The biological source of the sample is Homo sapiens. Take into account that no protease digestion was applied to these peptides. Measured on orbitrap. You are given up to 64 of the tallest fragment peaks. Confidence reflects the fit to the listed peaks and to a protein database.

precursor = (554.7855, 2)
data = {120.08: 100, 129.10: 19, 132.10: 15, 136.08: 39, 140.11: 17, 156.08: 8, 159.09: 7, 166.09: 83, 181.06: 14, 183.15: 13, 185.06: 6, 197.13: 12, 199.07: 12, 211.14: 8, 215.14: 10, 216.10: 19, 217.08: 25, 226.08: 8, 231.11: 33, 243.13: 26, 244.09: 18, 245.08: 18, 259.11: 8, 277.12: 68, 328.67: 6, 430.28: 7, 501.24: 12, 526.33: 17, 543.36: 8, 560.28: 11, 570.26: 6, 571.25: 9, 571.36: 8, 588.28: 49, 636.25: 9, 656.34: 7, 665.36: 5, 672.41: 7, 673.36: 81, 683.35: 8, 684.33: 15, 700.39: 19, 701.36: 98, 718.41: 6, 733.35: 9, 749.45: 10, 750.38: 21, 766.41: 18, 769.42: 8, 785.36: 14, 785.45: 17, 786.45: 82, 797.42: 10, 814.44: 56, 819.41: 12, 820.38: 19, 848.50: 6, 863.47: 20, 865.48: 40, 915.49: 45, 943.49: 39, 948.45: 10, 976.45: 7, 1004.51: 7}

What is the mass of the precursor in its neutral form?
1107.556 Da, from (m/z − 1.00728) × 2.

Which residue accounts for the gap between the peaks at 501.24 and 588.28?
The residue matching the gap of 87.04 is serine (S), residue mass 87.03.

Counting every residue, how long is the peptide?
Residues: 9.

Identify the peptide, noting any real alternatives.
NETRSIIEF
Confidence in the match: high, 99%

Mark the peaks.
166.09 y1, 865.48 y7, 244.09 b2, 501.24 b4, 588.28 b5, 701.36 b6, 814.44 b7, 943.49 b8, 277.12 y2-H2O, 226.08 b2-H2O, 570.26 b5-H2O, 571.25 b5-NH3, 683.35 b6-H2O, 684.33 b6-NH3, 797.42 b7-NH3, 216.10 a2, 560.28 a5, 673.36 a6, 786.45 a7, 915.49 a8, 215.14 internal-IE-CO, 243.13 internal-IE, 120.08 imm. F

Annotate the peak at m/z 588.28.
m/z 588.28, ion b5, the first 5 residues (NETRS), charge 1+.

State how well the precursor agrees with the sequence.
The error is +0.4 ppm, given a calculated m/z of 554.7853.